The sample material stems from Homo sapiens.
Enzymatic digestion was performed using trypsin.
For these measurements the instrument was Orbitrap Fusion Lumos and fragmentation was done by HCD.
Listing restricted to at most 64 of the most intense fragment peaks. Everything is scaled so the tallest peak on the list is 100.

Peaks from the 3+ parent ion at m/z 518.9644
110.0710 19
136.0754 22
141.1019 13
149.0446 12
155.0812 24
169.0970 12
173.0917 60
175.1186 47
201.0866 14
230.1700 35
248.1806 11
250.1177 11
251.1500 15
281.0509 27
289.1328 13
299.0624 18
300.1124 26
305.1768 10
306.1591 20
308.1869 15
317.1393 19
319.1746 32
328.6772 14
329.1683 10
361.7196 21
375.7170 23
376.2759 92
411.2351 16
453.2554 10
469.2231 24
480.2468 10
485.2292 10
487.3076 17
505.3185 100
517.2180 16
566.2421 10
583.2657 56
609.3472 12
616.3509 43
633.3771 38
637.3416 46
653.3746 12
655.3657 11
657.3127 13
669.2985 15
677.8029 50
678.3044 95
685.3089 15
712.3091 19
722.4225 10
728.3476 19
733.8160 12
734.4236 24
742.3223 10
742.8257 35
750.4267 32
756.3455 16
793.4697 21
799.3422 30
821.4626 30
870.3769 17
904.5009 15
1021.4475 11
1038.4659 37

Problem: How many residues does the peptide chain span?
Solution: The peptide has 11 residues.

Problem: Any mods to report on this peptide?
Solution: Yes. Reportable: a TMT 6/10/11-plex tag on K11.

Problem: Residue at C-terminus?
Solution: K (lysine).

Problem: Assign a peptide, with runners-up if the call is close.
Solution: LHRTELATQEK[+229.1629] 99%

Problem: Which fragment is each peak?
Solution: {"imm(H)": 110.0710, "intact tag": 230.1700, "b(2)": 251.1500, "y(3)-H2O²⁺": 308.1869, "b(5)²⁺": 319.1746, "b(6)²⁺": 375.7170, "y(1)": 376.2759, "b(7)²⁺": 411.2351, "y(2)-H2O": 487.3076, "y(2)": 505.3185, "a(5)": 609.3472, "y(3)-NH3": 616.3509, "y(3)": 633.3771, "b(5)": 637.3416, "y(4)": 734.4236, "b(6)": 750.4267, "a(7)": 793.4697, "b(7)": 821.4626, "b(8)-H2O": 904.5009}

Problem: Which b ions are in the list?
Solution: b2, b5, b6 and b7.

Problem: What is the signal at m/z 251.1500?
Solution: Identity of m/z 251.1500: b(2) - the first 2 residues (LH), charge 1+.

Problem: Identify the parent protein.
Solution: Plectin (PLEC, Q15149), residues 2554 to 2564.

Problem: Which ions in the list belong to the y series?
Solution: y1, y2, y3 and y4.